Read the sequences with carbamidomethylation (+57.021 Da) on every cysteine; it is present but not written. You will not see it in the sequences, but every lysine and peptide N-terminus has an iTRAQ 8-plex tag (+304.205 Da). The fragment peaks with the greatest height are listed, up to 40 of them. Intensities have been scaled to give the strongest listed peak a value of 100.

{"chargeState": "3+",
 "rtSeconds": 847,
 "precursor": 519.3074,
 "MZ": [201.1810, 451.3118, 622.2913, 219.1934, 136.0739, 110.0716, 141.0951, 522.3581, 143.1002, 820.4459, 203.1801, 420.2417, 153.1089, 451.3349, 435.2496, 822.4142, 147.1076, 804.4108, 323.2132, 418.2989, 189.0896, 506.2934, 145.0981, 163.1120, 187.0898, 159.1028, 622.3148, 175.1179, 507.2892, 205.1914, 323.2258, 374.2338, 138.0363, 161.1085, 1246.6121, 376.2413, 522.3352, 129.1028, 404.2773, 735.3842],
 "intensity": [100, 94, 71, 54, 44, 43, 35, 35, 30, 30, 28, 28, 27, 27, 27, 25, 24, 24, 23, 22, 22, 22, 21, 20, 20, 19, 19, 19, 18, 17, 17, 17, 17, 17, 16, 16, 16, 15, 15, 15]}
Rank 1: DSDISVIAK, 99%
Modified residues: only the fixed ones; Error: -4.8 ppm; Backbone bonds with an ion: 6 of 8; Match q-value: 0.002; Precursor neutral mass: 1554.900 Da; Residues the ladder does not order: S2-D3, V6-I7
Assignments:
y1	451.3118
b3	622.2913
y2	522.3581
b1	420.2417
b5	822.4142
b5-H2O	804.4108
b4	735.3842

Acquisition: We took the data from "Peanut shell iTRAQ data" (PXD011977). The material is from Arachis hypogaea. Recorded for this sample: run type: fraction series; material: shell; extract: high-pH reversed-phase peptide fraction; itraq channels: mixed treatment conditions. Digestion of the proteins employed trypsin. MS instrument: TripleTOF 5600.